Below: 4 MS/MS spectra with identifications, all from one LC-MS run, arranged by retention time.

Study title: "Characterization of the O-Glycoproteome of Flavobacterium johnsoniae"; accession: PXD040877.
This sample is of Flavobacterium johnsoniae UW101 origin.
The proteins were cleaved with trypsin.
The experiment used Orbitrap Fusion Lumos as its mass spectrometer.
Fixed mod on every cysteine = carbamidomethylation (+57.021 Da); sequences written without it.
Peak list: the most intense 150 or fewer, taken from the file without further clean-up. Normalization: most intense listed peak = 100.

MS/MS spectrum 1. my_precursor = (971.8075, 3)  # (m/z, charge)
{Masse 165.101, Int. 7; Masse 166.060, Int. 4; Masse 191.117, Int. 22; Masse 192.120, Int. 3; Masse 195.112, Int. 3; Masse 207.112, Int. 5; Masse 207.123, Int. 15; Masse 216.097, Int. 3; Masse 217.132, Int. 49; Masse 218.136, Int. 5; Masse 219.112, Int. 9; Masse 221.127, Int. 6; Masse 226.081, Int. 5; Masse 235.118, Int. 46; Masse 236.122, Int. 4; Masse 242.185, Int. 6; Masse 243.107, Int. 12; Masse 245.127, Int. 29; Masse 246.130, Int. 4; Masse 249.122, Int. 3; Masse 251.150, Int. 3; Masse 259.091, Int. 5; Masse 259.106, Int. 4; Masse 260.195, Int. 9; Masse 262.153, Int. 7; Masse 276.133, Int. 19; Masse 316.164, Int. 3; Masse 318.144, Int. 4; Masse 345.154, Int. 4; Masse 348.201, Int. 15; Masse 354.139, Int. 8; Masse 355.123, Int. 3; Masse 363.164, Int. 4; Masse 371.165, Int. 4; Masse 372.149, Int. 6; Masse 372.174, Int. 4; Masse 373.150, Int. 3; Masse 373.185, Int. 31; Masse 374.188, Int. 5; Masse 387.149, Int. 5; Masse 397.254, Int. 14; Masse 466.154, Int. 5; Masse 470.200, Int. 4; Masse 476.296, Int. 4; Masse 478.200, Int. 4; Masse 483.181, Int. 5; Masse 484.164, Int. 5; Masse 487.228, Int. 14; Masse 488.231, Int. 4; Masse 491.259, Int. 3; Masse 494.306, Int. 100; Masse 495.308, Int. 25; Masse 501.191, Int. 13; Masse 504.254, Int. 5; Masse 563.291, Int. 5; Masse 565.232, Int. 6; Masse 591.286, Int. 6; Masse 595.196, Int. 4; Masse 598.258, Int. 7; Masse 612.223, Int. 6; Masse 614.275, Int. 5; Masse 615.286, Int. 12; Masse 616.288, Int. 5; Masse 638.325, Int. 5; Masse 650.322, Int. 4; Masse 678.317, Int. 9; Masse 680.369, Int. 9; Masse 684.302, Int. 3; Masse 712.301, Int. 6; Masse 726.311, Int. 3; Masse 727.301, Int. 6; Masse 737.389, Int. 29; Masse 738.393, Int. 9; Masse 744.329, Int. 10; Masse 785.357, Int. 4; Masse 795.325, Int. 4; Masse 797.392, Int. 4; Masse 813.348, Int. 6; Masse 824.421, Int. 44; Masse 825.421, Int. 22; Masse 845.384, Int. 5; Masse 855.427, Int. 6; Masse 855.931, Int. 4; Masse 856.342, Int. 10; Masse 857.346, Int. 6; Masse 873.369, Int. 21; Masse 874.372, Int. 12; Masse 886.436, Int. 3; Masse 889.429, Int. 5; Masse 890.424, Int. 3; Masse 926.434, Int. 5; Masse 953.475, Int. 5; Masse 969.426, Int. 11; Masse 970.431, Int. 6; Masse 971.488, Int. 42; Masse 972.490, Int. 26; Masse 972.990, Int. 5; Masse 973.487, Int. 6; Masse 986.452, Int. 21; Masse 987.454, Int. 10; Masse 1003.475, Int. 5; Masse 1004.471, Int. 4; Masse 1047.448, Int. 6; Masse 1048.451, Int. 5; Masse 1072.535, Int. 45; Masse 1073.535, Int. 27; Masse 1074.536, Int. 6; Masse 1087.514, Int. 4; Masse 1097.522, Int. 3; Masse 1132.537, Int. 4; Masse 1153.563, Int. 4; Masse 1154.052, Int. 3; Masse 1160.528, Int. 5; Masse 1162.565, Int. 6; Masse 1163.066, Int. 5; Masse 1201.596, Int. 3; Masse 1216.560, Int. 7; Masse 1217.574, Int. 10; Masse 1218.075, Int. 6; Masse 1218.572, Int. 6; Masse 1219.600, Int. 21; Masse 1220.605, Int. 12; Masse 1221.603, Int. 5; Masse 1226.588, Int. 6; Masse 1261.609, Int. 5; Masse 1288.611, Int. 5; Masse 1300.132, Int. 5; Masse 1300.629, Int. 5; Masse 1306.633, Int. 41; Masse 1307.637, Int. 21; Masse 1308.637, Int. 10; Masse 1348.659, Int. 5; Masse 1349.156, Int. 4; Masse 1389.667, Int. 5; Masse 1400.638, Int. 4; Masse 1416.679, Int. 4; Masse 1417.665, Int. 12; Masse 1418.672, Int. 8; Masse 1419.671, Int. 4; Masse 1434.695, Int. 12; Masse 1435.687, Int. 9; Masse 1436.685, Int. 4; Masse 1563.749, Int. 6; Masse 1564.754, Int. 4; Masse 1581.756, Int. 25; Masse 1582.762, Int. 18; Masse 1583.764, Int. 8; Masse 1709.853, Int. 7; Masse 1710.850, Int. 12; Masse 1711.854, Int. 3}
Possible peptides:
1) FAPFQNQEEIKFQSFTFSGGEPHIK - very high
Modifications: none
Calculated monoisotopic mass: 2912.4133 Da
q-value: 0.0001
Protein's organism: Flavobacterium johnsoniae
Residues the ladder does not order: F1-A2, F4-Q5, N6-I10, T16-F17, G20-E21, I24-K25
Labelled peaks:
| m/z | ion |
|---|---|
| 191.117 | a2 |
| 192.120 | a2 iso1 |
| 207.123 | internal PH-28 |
| 216.097 | internal QS |
| 217.132 | internal PF-28 |
| 218.136 | internal PF-28 iso1 |
| 219.112 | b2 |
| 221.127 | internal FT-28 |
| 235.118 | internal PH |
| 236.122 | internal PH iso1 |
| 242.185 | y2-18 |
| 243.107 | internal QN |
| 245.127 | internal PF |
| 246.130 | internal PF iso1 |
| 249.122 | internal FT |
| 251.150 | internal HI |
| 259.091 | internal EE |
| 260.195 | y2 |
| 276.133 | internal FQ |
| 316.164 | b3 |
| 345.154 | internal FQS-18 |
| 348.201 | internal PHI |
| 354.139 | internal NQE-18 |
| 363.164 | internal FQS |
| 371.165 | internal QNQ |
| 372.149 | internal NQE |
| 372.174 | internal EEI |
| 373.150 | internal NQE iso1 |
| 373.185 | internal PFQ |
| 374.188 | internal PFQ iso1 |
| 387.149 | internal QEE |
| 397.254 | y3 |
| 476.296 | y4-18 |
| 487.228 | internal PFQN |
| 488.231 | internal PFQN iso1 |
| 491.259 | internal KFQS |
| 494.306 | y4 |
| 495.308 | y4 iso1 |
| 501.191 | internal NQEE |
| 563.291 | a5 |
| 591.286 | b5 |
| 615.286 | internal PFQNQ |
| 616.288 | internal PFQNQ iso1 |
| 680.369 | y6 |
| 737.389 | y7 |
| 738.393 | y7 iso1 |
| 744.329 | internal PFQNQE |
| 824.421 | y8 |
| 825.421 | y8 iso1 |
| 855.427 | y15^2 |
| 855.931 | y15^2 iso1 |
| 953.475 | y9-18 |
| 1072.535 | y10 |
| 1073.535 | y10 iso1 |
| 1074.536 | y10 iso2 |
| 1201.596 | y11-18 |
| 1217.574 | y21-17^2 |
| 1218.075 | y21-17^2 iso1 |
| 1218.572 | y21-17^2 iso2 |
| 1219.600 | y11 |
| 1220.605 | y11 iso1 |
| 1221.603 | y11 iso2 |
| 1306.633 | y12 |
| 1307.637 | y12 iso1 |
| 1308.637 | y12 iso2 |
| 1416.679 | y13-18 |
| 1417.665 | y13-17 |
| 1418.672 | y13-17 iso1 |
| 1419.671 | y13-17 iso2 |
| 1434.695 | y13 |
| 1435.687 | y13 iso1 |
| 1436.685 | y13 iso2 |
| 1563.749 | y14-18 |
| 1564.754 | y14-18 iso1 |
| 1581.756 | y14 |
| 1582.762 | y14 iso1 |
| 1583.764 | y14 iso2 |
| 1709.853 | y15 |
| 1710.850 | y15 iso1 |
| 1711.854 | y15 iso2 |

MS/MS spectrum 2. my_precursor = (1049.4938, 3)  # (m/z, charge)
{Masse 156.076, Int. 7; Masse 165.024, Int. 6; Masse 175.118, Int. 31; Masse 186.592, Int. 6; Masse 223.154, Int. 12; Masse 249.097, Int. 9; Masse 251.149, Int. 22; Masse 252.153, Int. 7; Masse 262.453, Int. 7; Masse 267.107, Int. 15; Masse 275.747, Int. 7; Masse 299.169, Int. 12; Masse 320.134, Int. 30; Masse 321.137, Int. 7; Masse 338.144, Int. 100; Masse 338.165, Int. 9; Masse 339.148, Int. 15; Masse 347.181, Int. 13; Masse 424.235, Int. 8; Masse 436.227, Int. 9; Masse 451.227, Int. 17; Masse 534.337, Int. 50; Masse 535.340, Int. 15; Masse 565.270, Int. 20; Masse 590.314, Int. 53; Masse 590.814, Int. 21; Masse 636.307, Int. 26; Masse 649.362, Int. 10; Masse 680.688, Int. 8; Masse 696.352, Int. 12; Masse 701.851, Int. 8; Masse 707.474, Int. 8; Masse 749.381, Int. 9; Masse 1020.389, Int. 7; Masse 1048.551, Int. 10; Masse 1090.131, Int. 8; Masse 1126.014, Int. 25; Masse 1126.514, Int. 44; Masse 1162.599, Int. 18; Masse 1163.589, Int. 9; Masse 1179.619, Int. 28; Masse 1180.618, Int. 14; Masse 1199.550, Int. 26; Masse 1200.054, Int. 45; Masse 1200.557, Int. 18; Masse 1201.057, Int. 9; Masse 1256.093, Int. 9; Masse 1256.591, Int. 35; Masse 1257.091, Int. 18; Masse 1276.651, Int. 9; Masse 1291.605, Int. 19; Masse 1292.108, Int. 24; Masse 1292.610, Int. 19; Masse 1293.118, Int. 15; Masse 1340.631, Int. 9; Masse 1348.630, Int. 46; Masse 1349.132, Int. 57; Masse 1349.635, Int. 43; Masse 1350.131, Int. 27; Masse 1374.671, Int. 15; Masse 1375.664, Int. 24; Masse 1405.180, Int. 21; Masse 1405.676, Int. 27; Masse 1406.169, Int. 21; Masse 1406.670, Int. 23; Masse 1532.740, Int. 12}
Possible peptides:
1) AEHLNALFSSSNYYSAPDNPYRDFVIR - high
Modifications: none
Calculated monoisotopic mass: 3145.4894 Da
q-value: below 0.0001
Protein's organism: Flavobacterium johnsoniae
Residues the ladder does not order: A1-H3, S9-A16, P17-D18, N19-R22, F24-I26
Labelled peaks:
| m/z | ion |
|---|---|
| 175.118 | y1 |
| 223.154 | internal HL-28 |
| 249.097 | internal EH-18 |
| 251.149 | internal HL |
| 252.153 | internal HL iso1 |
| 267.107 | internal EH |
| 299.169 | internal LNA |
| 320.134 | b3-18 |
| 321.137 | b3-18 iso1 |
| 338.144 | b3 |
| 339.148 | b3 iso1 |
| 436.227 | internal HLNA |
| 451.227 | b4 |
| 534.337 | y4 |
| 535.340 | y4 iso1 |
| 565.270 | b5 |
| 590.314 | y9^2 |
| 590.814 | y9^2 iso1 |
| 636.307 | b6 |
| 649.362 | y5 |
| 696.352 | y11^2 |
| 1126.014 | y19^2 |
| 1126.514 | y19^2 iso1 |
| 1162.599 | y9-17 |
| 1179.619 | y9 |
| 1180.618 | y9 iso1 |
| 1199.550 | y20^2 |
| 1200.054 | y20^2 iso1 |
| 1200.557 | y20^2 iso2 |
| 1201.057 | y20^2 iso3 |
| 1256.093 | y21^2 |
| 1291.605 | y22^2 |
| 1292.108 | y22^2 iso1 |
| 1292.610 | y22^2 iso2 |
| 1293.118 | y22^2 iso3 |
| 1348.630 | y23^2 |
| 1349.132 | y23^2 iso1 |
| 1349.635 | y23^2 iso2 |
| 1350.131 | y23^2 iso3 |
| 1374.671 | y11-17 |
| 1375.664 | y11-17 iso1 |
| 1405.180 | y24^2 |
| 1405.676 | y24^2 iso1 |
| 1406.169 | y24^2 iso2 |
| 1406.670 | y24^2 iso3 |
| 1532.740 | y13-17 |

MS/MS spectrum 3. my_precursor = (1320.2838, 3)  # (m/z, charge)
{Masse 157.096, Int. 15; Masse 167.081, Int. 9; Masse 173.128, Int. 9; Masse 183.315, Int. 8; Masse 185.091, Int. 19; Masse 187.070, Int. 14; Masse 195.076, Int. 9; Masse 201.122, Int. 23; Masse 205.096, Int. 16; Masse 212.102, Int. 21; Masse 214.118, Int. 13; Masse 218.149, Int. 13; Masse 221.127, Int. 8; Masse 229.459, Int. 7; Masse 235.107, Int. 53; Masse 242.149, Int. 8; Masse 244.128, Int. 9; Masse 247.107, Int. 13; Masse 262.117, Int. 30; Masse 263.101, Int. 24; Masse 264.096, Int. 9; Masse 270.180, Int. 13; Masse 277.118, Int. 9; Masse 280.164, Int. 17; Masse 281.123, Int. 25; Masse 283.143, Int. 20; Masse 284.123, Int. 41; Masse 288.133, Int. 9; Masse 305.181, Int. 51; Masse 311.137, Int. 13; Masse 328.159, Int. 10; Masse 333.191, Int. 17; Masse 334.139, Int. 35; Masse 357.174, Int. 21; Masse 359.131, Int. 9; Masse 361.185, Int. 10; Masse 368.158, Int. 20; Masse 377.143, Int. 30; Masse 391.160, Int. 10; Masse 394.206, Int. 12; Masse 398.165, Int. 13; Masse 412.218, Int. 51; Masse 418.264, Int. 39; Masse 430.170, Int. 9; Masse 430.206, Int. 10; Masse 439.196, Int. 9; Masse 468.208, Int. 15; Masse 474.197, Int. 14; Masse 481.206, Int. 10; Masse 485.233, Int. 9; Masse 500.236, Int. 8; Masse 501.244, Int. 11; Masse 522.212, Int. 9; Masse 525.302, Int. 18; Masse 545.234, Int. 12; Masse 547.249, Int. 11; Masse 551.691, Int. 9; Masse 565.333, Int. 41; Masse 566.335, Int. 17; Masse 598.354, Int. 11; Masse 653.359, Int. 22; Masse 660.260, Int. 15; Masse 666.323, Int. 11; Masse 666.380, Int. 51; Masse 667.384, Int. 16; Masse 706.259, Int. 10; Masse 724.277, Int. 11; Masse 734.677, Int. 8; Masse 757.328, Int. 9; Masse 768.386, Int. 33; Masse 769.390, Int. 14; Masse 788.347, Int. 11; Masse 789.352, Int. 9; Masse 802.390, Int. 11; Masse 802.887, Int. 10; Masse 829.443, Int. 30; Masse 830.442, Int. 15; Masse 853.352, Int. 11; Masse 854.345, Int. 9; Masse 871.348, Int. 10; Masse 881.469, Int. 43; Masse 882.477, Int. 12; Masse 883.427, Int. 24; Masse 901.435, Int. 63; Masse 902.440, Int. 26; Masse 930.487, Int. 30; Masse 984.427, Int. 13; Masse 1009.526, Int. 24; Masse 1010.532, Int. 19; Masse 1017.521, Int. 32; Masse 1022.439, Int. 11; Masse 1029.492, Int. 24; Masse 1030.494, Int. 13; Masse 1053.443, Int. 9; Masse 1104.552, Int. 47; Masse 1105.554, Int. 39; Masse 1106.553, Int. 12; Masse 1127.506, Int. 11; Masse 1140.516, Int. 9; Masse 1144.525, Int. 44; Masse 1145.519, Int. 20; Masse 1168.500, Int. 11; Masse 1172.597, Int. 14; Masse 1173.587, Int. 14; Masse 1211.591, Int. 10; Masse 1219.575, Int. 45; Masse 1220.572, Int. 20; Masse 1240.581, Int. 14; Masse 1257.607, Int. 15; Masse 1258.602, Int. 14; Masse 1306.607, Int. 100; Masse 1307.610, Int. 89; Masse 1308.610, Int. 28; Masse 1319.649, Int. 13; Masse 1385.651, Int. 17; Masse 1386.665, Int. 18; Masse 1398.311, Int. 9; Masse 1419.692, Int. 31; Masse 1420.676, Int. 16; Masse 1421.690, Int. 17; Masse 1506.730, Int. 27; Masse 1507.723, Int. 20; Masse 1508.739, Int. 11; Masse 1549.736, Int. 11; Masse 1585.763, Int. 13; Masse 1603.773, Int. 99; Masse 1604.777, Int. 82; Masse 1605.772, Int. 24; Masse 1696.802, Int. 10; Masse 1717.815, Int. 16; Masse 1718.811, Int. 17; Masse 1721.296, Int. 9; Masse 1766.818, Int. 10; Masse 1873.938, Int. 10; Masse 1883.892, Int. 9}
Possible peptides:
1) DFNPADKIQDLQYFGEFGGVNPSISDSSTYTFLSAK - very high
Modifications: none
Calculated monoisotopic mass: 3957.8585 Da
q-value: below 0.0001
Protein's organism: Flavobacterium johnsoniae
Residues the ladder does not order: D1-F2, Y13-V20, A35-K36
Labelled peaks:
| m/z | ion |
|---|---|
| 157.096 | internal GV |
| 167.081 | internal PS-18 |
| 185.091 | internal PS |
| 187.070 | internal AD |
| 201.122 | y2-17 |
| 205.096 | internal FG |
| 212.102 | internal NP |
| 214.118 | internal VN |
| 218.149 | y2 |
| 235.107 | a2 |
| 242.149 | internal IQ |
| 244.128 | internal DK |
| 262.117 | internal FN |
| 263.101 | b2 |
| 277.118 | internal EF |
| 283.143 | internal YF-28 |
| 284.123 | internal PAD |
| 305.181 | y3 |
| 311.137 | internal YF |
| 328.159 | internal GGVN |
| 334.139 | internal FGE |
| 357.174 | internal IQD |
| 359.131 | b3-18 |
| 361.185 | internal FGGV |
| 368.158 | internal YFG |
| 377.143 | b3 |
| 391.160 | internal GEFG |
| 398.165 | internal NPAD |
| 412.218 | internal PADK |
| 418.264 | y4 |
| 430.206 | internal FNPA |
| 439.196 | internal QYF |
| 474.197 | b4 |
| 481.206 | internal FGEF |
| 485.233 | internal QDLQ |
| 500.236 | internal PSISD |
| 525.302 | internal PADKI |
| 545.234 | b5 |
| 565.333 | y5 |
| 566.335 | y5 iso1 |
| 653.359 | internal PADKIQ |
| 660.260 | b6 |
| 666.380 | y6 |
| 667.384 | y6 iso1 |
| 788.347 | b7 |
| 789.352 | b7 iso1 |
| 802.390 | y15^2 |
| 802.887 | y15^2 iso1 |
| 829.443 | y7 |
| 830.442 | y7 iso1 |
| 883.427 | b8-18 |
| 901.435 | b8 |
| 902.440 | b8 iso1 |
| 930.487 | y8 |
| 1017.521 | y9 |
| 1029.492 | b9 |
| 1030.494 | b9 iso1 |
| 1104.552 | y10 |
| 1105.554 | y10 iso1 |
| 1106.553 | y10 iso2 |
| 1127.506 | b10-17 |
| 1144.525 | b10 |
| 1145.519 | b10 iso1 |
| 1219.575 | y11 |
| 1220.572 | y11 iso1 |
| 1240.581 | b11-17 |
| 1257.607 | b11 |
| 1258.602 | b11 iso1 |
| 1306.607 | y12 |
| 1307.610 | y12 iso1 |
| 1308.610 | y12 iso2 |
| 1385.651 | b12 |
| 1386.665 | b12 iso1 |
| 1419.692 | y13 |
| 1506.730 | y14 |
| 1507.723 | y14 iso1 |
| 1508.739 | y14 iso2 |
| 1585.763 | y15-18 |
| 1603.773 | y15 |
| 1604.777 | y15 iso1 |
| 1605.772 | y15 iso2 |
| 1717.815 | y16 |
| 1718.811 | y16 iso1 |

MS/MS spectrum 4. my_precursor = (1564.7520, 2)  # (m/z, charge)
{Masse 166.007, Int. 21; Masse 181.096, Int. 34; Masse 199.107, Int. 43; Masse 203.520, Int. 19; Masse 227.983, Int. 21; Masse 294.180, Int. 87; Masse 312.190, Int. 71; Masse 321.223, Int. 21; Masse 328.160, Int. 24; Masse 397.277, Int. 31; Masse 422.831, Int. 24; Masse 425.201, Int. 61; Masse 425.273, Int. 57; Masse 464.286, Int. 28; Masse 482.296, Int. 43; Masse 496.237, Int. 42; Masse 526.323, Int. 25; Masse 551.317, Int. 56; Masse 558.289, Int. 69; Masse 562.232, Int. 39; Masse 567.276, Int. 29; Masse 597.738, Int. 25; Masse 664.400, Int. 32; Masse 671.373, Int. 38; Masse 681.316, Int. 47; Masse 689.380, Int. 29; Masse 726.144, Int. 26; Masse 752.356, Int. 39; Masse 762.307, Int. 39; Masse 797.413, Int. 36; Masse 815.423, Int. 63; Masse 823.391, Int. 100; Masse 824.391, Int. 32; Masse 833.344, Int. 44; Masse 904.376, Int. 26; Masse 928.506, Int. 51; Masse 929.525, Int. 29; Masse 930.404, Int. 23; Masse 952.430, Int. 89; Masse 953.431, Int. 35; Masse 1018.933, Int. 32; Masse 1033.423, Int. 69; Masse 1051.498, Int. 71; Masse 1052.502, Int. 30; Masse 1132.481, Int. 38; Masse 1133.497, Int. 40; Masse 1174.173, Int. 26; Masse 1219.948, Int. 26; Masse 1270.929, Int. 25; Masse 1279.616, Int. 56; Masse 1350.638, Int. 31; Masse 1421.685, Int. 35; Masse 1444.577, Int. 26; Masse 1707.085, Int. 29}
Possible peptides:
1) YTPTLLGSIPFMGEAEAAEVVEAANAAYDK - high
Modifications: none
Calculated monoisotopic mass: 3127.5060 Da
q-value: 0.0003
Protein's organism: Flavobacterium johnsoniae
Residues the ladder does not order: Y1-L6, G7-E16, E19-V20, Y28-K30
Labelled peaks:
| m/z | ion |
|---|---|
| 181.096 | internal TP-18 |
| 199.107 | internal TP |
| 294.180 | internal PTL-18 |
| 312.190 | internal PTL |
| 328.160 | internal AANA |
| 425.201 | y3 |
| 425.273 | internal PTLL |
| 482.296 | internal PTLLG |
| 496.237 | y4 |
| 558.289 | b5-18 |
| 562.232 | internal PFMGE |
| 567.276 | y5 |
| 671.373 | b6-18 |
| 681.316 | y6 |
| 689.380 | b6 |
| 752.356 | y7 |
| 815.423 | b8-18 |
| 823.391 | y8 |
| 824.391 | y8 iso1 |
| 928.506 | b9-18 |
| 952.430 | y9 |
| 953.431 | y9 iso1 |
| 1051.498 | y10 |
| 1052.502 | y10 iso1 |
| 1279.616 | y12 |
| 1350.638 | y13 |
| 1421.685 | y14 |